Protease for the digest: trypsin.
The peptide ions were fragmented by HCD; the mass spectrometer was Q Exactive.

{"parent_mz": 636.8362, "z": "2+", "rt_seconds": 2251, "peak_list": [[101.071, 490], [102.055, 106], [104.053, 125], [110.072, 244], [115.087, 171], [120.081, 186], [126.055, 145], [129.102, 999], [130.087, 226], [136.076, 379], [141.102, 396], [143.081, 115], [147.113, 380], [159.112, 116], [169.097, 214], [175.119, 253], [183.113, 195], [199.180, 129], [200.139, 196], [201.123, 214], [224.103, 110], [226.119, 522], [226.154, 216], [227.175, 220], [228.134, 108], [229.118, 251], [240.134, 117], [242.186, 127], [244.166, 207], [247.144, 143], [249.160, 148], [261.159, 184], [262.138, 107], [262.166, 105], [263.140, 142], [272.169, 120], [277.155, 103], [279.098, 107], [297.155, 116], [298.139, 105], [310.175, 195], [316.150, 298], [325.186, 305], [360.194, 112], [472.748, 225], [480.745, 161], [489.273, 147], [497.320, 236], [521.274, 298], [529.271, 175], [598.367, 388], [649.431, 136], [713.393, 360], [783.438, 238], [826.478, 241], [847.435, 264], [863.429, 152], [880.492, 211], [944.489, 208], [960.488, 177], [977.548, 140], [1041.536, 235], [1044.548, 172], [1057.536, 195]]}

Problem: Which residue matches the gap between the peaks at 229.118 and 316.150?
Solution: It works out to 87.032, which fits serine (S) (residue mass 87.032).

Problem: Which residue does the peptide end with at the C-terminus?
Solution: Arginine, R.

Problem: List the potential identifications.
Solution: LDSMLDTPKPR (confidence 0.99)

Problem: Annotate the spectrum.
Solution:
104.053 imm. M
175.119 y1
201.123 a2
229.118 b2
272.169 y2
298.139 b3-H2O
316.150 b3
497.320 y4
598.367 y5
713.393 y6
826.478 y7
1044.548 y9

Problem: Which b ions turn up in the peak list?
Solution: b2 and b3.

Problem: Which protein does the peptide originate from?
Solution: Uncharacterized protein CG4951 (CG4951, A1A708), residues 305 to 315.

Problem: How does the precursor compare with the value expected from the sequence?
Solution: Using the theoretical m/z of 636.8345, one obtains an error of +2.7 ppm.